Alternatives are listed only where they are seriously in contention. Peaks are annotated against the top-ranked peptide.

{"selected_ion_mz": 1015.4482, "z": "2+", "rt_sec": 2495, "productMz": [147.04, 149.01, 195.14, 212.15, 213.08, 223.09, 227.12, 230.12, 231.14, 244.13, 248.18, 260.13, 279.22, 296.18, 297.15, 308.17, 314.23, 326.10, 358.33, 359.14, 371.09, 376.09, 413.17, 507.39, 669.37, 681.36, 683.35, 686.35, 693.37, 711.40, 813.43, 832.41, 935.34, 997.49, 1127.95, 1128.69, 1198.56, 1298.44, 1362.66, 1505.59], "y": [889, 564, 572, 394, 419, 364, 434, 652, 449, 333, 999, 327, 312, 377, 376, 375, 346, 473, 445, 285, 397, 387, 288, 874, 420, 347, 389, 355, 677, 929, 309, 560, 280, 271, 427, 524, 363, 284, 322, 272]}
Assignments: 147.04 y(1)+ +Q, 248.18 y(2)+ +T, 376.09 y(3)+ +Q, 507.39 y(4)+ +M, 832.41 y(7)+ +PEV, 1505.59 y(13)+, 195.14 b(2)+ +GH, 296.18 b(3)+ +T, 711.40 b(6)+ +QTW, 1198.56 b(11)+, 693.37 b(6)-H2O+, 683.35 a(6)+
Potential peptides:
* GHTQTWPDTSSPEVMQTQ 99%
Modifications: none
Error: -1.4 ppm
Intensity explained: 40%
Bond coverage: 9 of 17
Source protein: Serine/arginine repetitive matrix protein 2 (Srrm2, Q8BTI8)
Location: 1028-1045
Neutral mass: 2028.882 Da
Specificity: one end was not made by the enzyme
Order not shown by the fragments: G1-H2, Q4-T5, P7-S11, P12-V14

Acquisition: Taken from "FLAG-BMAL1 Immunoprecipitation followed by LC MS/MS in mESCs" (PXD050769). Sample origin: Mus musculus. Nuclear extracts; anti-FLAG IP on Protein G magnetic beads; on-bead reduction, alkylation, trypsin digestion; C18 desalting. nanoLC (50 cm C18, 60 min gradient) on Orbitrap Fusion Lumos, positive DDA, HCD with ion-trap MS2. Sample conditions: strain: embryonic stem cells; material: nuclear extract; genotype: FLAG-BMAL1 expressing; treatment: anti-FLAG immunoprecipitation; extract: anti-FLAG pull-down, on-bead tryptic digest. The proteins were cleaved with trypsin. Fragmented by HCD. Fragment masses are of low resolution, good to about 0.5 m/z.